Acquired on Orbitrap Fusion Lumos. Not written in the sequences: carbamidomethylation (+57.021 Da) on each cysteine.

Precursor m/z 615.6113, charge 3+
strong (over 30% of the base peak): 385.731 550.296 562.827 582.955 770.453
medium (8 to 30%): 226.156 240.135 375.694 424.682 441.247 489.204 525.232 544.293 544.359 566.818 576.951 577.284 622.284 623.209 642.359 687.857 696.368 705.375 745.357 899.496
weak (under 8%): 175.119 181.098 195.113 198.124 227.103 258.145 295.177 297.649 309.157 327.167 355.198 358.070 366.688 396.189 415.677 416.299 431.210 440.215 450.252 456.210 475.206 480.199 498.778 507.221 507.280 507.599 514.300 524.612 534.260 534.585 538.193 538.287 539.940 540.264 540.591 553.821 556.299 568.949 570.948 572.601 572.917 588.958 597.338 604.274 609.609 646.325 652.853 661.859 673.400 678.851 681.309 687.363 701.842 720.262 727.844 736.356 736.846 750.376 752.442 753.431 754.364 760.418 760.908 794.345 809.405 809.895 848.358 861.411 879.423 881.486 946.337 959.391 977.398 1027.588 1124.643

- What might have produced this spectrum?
  [+42.0106]-SKS[+79.9663]ES[+79.9663]PKEPEQLRK
Conf.: probable
Close rivals: [+42.0106]-S[+79.9663]KSES[+79.9663]PKEPEQLRK (unlikely)
Positional isomers that this scan does not fully resolve.

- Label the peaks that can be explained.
  * 226.156 = PK internal
* 227.103 = EP internal
* 240.135 = b2-H2O
* 258.145 = b2
* 327.167 = b3-H3PO4
* 355.198 = PKE internal
* 385.731 = y6²⁺
* 416.299 = y3
* 424.682 = b7-H3PO4²⁺
* 441.247 = y7-H2O²⁺
* 450.252 = y7²⁺
* 456.210 = b4-H3PO4
* 489.204 = b8-H3PO4²⁺
* 514.300 = y8²⁺
* 538.193 = b8²⁺
* 544.359 = y4
* 553.821 = y9-H2O²⁺
* 562.827 = y9²⁺
* 572.601 = y13³⁺
* 582.955 = precursor-H3PO4³⁺
* 597.338 = y10-H3PO4²⁺
* 609.609 = precursor-H2O³⁺
* 623.209 = b5-H3PO4
* 646.325 = y10²⁺
* 661.859 = y11-H3PO4²⁺
* 673.400 = y5
* 701.842 = y11-H2O²⁺
* 720.262 = b6-H3PO4
* 745.357 = y12-H3PO4²⁺
* 752.442 = y6-H2O
* 753.431 = y6-NH3
* 770.453 = y6
* 794.345 = y12²⁺
* 809.405 = y13-H3PO4²⁺
* 809.895 = y13-H3PO4²⁺ 13C
* 848.358 = b7-H3PO4
* 881.486 = y7-H2O
* 899.496 = y7
* 946.337 = b7
* 977.398 = b8-H3PO4
* 1027.588 = y8
* 1124.643 = y9